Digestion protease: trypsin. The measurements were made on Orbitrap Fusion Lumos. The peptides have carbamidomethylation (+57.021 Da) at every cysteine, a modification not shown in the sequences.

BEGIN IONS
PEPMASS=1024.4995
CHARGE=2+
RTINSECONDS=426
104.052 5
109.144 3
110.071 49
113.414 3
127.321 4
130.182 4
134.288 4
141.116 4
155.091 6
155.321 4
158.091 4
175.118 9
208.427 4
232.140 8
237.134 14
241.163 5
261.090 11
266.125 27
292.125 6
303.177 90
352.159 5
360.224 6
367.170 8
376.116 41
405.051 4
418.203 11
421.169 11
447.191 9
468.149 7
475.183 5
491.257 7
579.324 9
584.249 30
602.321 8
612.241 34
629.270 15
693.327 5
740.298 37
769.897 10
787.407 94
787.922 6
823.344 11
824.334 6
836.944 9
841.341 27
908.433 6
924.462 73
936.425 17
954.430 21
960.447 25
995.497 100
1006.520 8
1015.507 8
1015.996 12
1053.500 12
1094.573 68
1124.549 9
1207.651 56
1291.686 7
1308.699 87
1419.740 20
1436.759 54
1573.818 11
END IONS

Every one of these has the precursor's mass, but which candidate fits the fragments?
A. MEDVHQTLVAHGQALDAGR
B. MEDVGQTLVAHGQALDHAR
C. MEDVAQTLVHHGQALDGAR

A, i.e. MEDVHQTLVAHGQALDAGR.

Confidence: confident
Fragment matches:
ion	m/z
imm. M	104.052
imm. H	110.071
y1-NH3	158.091
y1	175.118
y2	232.140
int(VH)	237.134
b2	261.090
int(HQ)	266.125
y3	303.177
int(DVH)	352.159
int(HQT)	367.170
b3	376.116
y4	418.203
a4	447.191
b4	475.183
a5	584.249
y6	602.321
b5	612.241
b6	740.298
y8	787.407
b7-H2O	823.344
y16^2+	836.944
b7	841.341
y9	924.462
b8-H2O	936.425
b8	954.430
y10	995.497
precursor-H2O^2+	1015.507
precursor-NH3^2+	1015.996
b9	1053.500
y11	1094.573
b10	1124.549
y12	1207.651
y13-NH3	1291.686
y13	1308.699
y14-NH3	1419.740
y14	1436.759
y15	1573.818